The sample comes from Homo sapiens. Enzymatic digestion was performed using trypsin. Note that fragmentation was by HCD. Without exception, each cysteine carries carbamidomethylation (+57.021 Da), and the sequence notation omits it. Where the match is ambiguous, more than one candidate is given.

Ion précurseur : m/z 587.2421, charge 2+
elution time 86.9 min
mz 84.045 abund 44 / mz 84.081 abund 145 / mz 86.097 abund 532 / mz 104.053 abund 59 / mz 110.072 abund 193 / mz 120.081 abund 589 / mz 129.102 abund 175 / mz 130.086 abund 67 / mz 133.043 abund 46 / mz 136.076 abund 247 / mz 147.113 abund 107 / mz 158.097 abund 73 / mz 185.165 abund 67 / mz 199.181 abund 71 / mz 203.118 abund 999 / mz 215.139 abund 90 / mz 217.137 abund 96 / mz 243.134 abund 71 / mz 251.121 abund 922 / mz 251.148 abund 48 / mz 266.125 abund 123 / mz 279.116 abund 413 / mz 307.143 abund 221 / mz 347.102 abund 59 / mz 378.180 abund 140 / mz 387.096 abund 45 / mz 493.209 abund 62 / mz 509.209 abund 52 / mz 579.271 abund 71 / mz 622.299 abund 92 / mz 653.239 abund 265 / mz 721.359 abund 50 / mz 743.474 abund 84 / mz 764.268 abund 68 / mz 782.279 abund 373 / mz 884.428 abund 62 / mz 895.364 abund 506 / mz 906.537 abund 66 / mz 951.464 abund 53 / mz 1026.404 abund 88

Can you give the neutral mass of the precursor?
1172.470 Da, calculated as (m/z − 1.00728) × 2.

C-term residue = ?
K, lysine.

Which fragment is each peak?
84.05: imm. E-H2O
84.08: imm. K-NH3
86.10: imm. L/I
104.05: imm. M
120.08: imm. F
129.10: y1-H2O
130.09: y1-NH3
133.04: imm. C(cam)
147.11: y1
215.14: int(IE-CO)
243.13: int(IE)
251.12: a2
279.12: b2
307.14: y2
347.10: int(CDA)
378.18: y3
493.21: y4
653.24: y5
764.27: y6-H2O
782.28: y6
895.36: y7
1026.40: y8

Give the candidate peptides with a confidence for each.
FMIECDACK 99%

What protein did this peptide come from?
Lysine-specific demethylase PHF2 (PHF2, O75151), residues 19 to 27.